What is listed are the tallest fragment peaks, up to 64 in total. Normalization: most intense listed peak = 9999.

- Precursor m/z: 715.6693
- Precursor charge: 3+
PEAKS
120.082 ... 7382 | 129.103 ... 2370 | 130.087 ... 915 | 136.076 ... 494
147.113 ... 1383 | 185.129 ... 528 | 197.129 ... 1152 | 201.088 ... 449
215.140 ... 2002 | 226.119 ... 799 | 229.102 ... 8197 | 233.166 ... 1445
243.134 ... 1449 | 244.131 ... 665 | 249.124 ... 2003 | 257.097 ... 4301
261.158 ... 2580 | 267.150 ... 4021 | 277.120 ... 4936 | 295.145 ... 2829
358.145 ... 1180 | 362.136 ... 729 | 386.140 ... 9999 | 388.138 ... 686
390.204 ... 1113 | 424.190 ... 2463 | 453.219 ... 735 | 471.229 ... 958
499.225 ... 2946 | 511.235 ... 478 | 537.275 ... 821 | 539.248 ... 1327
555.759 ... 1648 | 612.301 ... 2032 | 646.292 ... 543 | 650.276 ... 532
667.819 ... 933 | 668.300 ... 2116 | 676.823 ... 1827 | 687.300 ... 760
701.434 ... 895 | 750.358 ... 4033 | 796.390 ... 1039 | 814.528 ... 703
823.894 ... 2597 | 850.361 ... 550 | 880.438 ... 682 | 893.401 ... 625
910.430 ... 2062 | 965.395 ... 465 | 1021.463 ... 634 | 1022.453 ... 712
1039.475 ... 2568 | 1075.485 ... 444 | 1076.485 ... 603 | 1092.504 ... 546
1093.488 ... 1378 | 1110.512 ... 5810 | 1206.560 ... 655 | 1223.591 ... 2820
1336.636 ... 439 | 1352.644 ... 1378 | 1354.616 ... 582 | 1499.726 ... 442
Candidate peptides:
* C(+39.99)LELFFEIAENKEDYNK (0.75)
* another sequence or form (0.25)
Ion assignments: {"120.082": "imm F", "129.103": "y1-H2O", "130.087": "y1-NH3", "136.076": "imm Y", "147.113": "y1", "185.129": "int IA", "201.088": "int AE", "215.140": "int LE-CO", "229.102": "a2", "243.134": "int LE", "244.131": "y2-NH3", "249.124": "int FE-CO", "257.097": "b2", "261.158": "y2", "267.150": "int FF-CO", "277.120": "int FE", "295.145": "int FF", "358.145": "a3", "386.140": "b3", "390.204": "int ELF", "424.190": "int FFE", "471.229": "a4", "499.225": "b4", "511.235": "y8-H2O 2+", "537.275": "int ELFF", "539.248": "y4", "555.759": "y9 2+", "612.301": "y10 2+", "646.292": "b5", "650.276": "y5-H2O", "667.819": "y11-H2O 2+", "676.823": "y11 2+", "750.358": "y12 2+", "796.390": "y6", "823.894": "y13 2+", "880.438": "y14 2+", "893.401": "y7-NH3", "910.430": "y7", "1021.463": "y8-H2O", "1022.453": "y8-NH3", "1039.475": "y8", "1092.504": "y9-H2O", "1093.488": "y9-NH3", "1110.512": "y9", "1206.560": "y10-NH3", "1223.591": "y10", "1352.644": "y11"}

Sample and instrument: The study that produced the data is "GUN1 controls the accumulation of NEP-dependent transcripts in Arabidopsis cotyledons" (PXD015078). The sample derives from Arabidopsis thaliana. The enzyme used for digestion was trypsin. Instrument of acquisition: Q Exactive.